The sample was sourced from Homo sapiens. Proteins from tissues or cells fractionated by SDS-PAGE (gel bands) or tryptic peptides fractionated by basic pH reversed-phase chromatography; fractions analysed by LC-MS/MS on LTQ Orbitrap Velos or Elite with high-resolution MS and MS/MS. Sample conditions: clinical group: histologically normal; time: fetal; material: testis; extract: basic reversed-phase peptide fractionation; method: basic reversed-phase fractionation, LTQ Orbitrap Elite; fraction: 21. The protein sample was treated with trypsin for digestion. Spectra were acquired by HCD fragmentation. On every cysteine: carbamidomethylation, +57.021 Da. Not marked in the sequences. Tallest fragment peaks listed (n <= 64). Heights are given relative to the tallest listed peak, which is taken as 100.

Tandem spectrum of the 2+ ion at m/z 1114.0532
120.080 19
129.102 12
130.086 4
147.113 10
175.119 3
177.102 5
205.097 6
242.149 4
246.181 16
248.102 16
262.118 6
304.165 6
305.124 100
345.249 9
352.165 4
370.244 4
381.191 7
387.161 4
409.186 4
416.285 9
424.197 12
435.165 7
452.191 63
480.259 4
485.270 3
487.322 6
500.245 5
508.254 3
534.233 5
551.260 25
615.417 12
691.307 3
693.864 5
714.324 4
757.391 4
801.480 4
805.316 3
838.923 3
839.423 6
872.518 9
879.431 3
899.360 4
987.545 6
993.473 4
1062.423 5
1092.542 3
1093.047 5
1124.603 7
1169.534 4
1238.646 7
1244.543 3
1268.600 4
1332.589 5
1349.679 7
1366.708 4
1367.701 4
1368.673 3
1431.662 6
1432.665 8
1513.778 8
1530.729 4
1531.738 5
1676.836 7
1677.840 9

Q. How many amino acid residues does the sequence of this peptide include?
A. 20 residues in total.

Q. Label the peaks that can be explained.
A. y1 +K 147.113; y2 +V 246.181; y3 +V 345.249; y4 +A 416.285; y5 +A 487.322; y6 +K 615.417; y8 +AD 801.480; y9 +A 872.518; y10 +D 987.545; y11 +H 1124.603; y12 +N 1238.646; y13 +Q 1366.708; y14 +F 1513.778; y14++ 757.391; y15 +Y 1676.836; y15++ 838.923; b2 +(+43.01)-GF 248.102; b3 +G 305.124; b4 +F 452.191; b5 +V 551.260; b6 +Y 714.324; y1-H2O 129.102; y1-NH3 130.086; y10-H2O++ 485.270; y13-NH3 1349.679; a4 424.197; int. FG-CO 177.102; int. FG 205.097; int. AAV 242.149; int. GFV 304.165; int. FGF 352.165; int. KAAV 370.244; immonium F 120.080; y15++ isotope 839.423; y13 isotope 1367.701; y15 isotope 1677.840

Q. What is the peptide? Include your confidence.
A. (+43.01)-GFGFVYFQNHDAADKAAVVK 0.99

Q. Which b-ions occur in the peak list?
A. b2, b3, b4, b5 and b6.